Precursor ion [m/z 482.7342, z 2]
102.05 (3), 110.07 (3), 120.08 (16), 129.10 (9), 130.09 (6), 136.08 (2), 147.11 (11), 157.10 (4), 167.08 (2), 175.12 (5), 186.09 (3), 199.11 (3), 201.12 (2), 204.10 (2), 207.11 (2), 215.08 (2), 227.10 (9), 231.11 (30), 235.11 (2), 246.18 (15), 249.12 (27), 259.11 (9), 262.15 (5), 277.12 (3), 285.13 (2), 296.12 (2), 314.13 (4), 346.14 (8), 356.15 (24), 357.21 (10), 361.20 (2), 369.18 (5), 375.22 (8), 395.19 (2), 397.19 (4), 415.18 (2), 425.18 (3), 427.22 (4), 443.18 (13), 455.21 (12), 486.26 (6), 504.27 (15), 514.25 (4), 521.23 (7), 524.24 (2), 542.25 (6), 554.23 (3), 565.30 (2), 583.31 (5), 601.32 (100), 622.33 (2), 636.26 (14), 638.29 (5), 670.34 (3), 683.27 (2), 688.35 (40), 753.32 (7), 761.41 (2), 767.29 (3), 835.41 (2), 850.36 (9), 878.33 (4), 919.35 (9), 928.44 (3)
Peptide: EFSPEEVK (confidence 99%)
Modifications: none; Molecular formula: C43H65N9O16; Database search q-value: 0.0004; Precursor neutral mass: 963.454 Da; Residues the ladder does not order: none
Peak annotations: a1 at 102.05 | imm(F) at 120.08 | y1-H2O at 129.10 | y1-NH3 at 130.09 | y1 at 147.11 | int PE-CO at 199.11 | int FS-CO at 207.11 | int PE at 227.10 | int FS at 235.11 | y2 at 246.18 | a2 at 249.12 | b2-H2O at 259.11 | b2 at 277.12 | int SPE-H2O at 296.12 | int SPE at 314.13 | b3-H2O at 346.14 | int PEE at 356.15 | y3-H2O at 357.21 | y3 at 375.22 | int SPEE at 443.18 | int PEEV at 455.21 | y4-H2O at 486.26 | y4 at 504.27 | y5-H2O at 583.31 | y5 at 601.32 | y6-H2O at 670.34 | y6 at 688.35 | y7 at 835.41

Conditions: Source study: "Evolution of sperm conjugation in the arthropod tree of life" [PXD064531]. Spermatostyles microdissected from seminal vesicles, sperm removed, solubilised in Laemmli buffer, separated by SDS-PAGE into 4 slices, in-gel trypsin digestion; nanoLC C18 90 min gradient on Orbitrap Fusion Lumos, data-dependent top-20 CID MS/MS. Sample conditions: organism: Cuerna striata; material: spermatostyles (pooled from several males); extract: SDS-PAGE gel slice, in-gel tryptic digest; fraction: gel slice 4. Digestion: trypsin. Analysis was carried out on Orbitrap Fusion Lumos.